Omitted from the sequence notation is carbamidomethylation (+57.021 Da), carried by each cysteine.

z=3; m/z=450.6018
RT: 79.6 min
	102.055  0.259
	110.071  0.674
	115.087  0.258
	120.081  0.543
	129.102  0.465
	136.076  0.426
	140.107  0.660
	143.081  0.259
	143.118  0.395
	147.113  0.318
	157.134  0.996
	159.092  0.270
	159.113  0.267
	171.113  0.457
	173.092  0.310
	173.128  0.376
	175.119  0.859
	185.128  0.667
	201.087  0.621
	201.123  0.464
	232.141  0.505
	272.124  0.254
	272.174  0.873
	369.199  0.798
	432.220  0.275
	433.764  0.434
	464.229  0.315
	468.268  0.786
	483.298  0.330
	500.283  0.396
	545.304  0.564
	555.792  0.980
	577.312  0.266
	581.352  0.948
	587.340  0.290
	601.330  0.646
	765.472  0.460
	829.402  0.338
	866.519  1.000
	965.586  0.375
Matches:
#1 LAAEVTK[Propionyl]LVHGR: 90%
Mods: propionylation on K7
Formula: C60H104N18O17
Precursor mass error: +0.7 ppm
Bond coverage: 9 of 11
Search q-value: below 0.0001
Protein: Tyrosine--tRNA ligase, mitochondrial (YARS2, Q9Y2Z4)
Species: Homo sapiens
Assigned peaks: y7 at 866.519; a2 at 157.134; y5 at 581.352; y1 at 175.119; y3 at 369.199; y4 at 468.268; immonium H at 110.071; b2 at 185.128; internal AE at 201.087; y2 at 232.141; internal VT at 201.123; y6 at 765.472; y7²⁺ at 433.764; internal VT-CO at 173.128; y8 at 965.586; y8²⁺ at 483.298; internal AE-CO at 173.092; internal AA at 143.081; immonium E at 102.055; internal AA-CO at 115.087; internal AAE at 272.124

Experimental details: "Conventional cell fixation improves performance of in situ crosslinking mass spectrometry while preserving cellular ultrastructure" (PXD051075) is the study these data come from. The study covers Escherichia coli and Homo sapiens. Conditions of this sample: strain: A549; material: cells; treatment: 4% formaldehyde fixation; dose: 1 mM labeling reagent; time: 30 min labeling; medium: Ham's F-12K with 10% FBS. The enzyme used for digestion was trypsin. Fragmentation: HCD; instrument: Orbitrap Eclipse.